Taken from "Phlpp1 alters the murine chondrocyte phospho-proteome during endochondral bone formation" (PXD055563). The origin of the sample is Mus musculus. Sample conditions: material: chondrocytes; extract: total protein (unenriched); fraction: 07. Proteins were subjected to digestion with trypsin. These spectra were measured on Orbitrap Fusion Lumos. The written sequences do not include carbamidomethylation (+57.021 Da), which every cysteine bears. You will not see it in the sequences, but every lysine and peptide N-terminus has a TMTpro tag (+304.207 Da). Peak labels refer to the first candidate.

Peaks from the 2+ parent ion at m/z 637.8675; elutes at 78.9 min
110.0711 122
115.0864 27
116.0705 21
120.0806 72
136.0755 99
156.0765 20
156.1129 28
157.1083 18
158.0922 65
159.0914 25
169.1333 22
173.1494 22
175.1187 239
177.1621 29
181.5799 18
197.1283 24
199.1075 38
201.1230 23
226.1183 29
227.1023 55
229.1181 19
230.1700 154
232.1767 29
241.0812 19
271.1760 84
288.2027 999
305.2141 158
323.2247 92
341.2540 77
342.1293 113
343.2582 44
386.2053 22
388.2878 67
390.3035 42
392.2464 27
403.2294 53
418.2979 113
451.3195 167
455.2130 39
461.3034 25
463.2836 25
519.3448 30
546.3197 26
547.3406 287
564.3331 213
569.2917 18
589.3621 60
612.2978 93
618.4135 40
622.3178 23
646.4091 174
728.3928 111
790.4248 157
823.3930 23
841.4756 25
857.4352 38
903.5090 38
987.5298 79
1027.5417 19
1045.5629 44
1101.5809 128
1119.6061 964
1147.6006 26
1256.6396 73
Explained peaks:
175.12  y1 +R
288.20  y2 +L
403.23  y3 +D
728.39  y6 +VPE
857.44  y7 +E
418.30  b1 +L
547.34  b2 +E
646.41  b3 +V
987.53  b6 +PED
157.11  y1-H2O
158.09  y1-NH3
271.18  y2-NH3
386.21  y3-NH3
612.30  y5-NH3
390.30  a1
519.34  a2
618.41  a3
169.13  internal VP-CO
197.13  internal VP
199.11  internal PE-CO
201.12  internal EV-CO
227.10  internal PE
229.12  internal EV
342.13  internal PED
455.21  internal EVPE
305.21  intact tag
Ranked matches:
#1 LEVPEDLR | leaning
#2 LEVPEDIR | doubtful
The I/L forms fit the peaks equally well.
Neutral mass: 1273.720 Da